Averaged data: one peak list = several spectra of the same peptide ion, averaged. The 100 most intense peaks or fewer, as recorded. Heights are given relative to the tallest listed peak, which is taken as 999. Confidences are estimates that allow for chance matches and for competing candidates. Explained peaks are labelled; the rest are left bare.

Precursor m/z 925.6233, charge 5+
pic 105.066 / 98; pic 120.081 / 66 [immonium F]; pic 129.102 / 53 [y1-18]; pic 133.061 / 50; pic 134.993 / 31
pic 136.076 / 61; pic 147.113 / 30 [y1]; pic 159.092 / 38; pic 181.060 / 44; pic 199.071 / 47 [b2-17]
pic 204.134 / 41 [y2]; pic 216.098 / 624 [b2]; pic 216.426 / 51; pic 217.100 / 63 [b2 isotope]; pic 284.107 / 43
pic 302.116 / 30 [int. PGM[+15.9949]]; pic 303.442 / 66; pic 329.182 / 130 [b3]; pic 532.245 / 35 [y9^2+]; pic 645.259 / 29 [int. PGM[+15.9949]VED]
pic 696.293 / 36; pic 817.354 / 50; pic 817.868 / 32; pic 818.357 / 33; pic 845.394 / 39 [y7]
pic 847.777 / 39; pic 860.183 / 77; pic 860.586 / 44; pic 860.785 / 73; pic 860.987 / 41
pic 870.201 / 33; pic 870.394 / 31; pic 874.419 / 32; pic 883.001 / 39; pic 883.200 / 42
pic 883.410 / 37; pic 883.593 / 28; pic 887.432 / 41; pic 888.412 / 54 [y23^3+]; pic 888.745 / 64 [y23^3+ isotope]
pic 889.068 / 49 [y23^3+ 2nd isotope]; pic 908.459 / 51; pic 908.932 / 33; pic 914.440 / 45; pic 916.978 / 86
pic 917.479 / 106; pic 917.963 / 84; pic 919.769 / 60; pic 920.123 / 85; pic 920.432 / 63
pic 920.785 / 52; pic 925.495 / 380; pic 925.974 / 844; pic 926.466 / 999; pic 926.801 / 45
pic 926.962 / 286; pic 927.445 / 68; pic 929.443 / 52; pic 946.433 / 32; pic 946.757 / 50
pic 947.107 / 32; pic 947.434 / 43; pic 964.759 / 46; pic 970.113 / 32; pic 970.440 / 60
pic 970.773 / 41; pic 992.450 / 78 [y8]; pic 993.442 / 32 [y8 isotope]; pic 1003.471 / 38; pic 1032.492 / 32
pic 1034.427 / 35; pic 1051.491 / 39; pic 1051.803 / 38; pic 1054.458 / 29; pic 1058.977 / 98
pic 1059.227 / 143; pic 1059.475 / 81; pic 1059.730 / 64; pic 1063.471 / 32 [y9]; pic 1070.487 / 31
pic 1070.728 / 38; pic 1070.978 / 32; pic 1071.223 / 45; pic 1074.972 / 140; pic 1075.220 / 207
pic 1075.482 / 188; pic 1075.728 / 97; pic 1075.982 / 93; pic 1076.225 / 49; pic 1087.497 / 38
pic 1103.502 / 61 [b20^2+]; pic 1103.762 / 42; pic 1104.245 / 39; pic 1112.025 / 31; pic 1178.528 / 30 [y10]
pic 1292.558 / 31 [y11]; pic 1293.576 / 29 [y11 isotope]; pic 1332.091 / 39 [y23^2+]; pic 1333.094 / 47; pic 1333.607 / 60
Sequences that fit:
1) SQLPGM[+15.9949]VEDAM[+15.9949]KGDIDLEPFVTHTMSLDEINDAFDLM[+15.9949]HEGK (fair)
2) SQLPGMVEDAM[+15.9949]KGDIDLEPFVTHTM[+15.9949]SLDEINDAFDLM[+15.9949]HEGK (speculative)
3) SQLPGM[+15.9949]VEDAMKGDIDLEPFVTHTM[+15.9949]SLDEINDAFDLM[+15.9949]HEGK (speculative)
Protein's organism: Escherichia coli

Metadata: The sample comes from Escherichia coli. How were the ions fragmented? By HCD.